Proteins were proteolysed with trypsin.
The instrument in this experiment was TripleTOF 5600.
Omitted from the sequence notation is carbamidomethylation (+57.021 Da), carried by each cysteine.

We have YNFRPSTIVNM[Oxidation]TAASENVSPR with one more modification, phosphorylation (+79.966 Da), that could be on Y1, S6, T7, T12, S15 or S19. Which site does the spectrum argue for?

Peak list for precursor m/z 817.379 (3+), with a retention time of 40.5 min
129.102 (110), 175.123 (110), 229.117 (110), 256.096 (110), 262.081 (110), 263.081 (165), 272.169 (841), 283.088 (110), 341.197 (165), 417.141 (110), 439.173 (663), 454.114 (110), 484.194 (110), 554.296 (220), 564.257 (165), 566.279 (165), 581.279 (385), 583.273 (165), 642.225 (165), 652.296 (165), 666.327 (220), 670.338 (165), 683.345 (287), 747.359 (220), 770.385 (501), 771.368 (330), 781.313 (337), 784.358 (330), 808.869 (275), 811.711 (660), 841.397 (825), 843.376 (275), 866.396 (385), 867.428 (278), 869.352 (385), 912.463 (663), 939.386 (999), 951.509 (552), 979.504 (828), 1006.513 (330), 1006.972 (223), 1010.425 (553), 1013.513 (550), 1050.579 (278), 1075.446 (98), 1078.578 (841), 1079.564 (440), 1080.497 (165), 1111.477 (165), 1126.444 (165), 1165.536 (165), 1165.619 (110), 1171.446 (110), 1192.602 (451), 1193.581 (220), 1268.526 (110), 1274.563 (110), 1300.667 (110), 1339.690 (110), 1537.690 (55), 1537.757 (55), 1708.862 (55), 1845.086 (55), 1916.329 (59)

Result: site S19, YNFRPSTIVNM[Oxidation]TAASENVS[Phospho]PR. Compatible with y3 at 439.173 and y6 at 781.313: S19. Not compatible: S15. ion(s): y3 at 439.173, y8 at 939.386 and y9 at 1010.425 | fits: S19 | does not fit: T12. The modification must be on S19, not on T7, to fit y8 at 939.386, b8 at 979.504 and b9 at 1078.578.

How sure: very high
Annotated peaks: y2 272.169 | y3 439.173 | y6 781.313 | y8 939.386 | y9 1010.425 | y10 1111.477 | y15 2+ 843.376 | b4 581.279 | b7 866.396 | b8 979.504 | b9 1078.578 | b10 1192.602 | b11 2+ 670.338 | y3-H3PO4 341.197 | y5-H3PO4 554.296 | y6-H3PO4 683.345 | y7-H3PO4 770.385 | y8-H3PO4 841.397 | y9-H3PO4 912.463 | y10-H3PO4 1013.513 | y12-H3PO4 1274.563 | y14-NH3 2+ 784.358 | b4-NH3 564.257 | b6-H2O 747.359 | precursor-NH3 3+ 811.711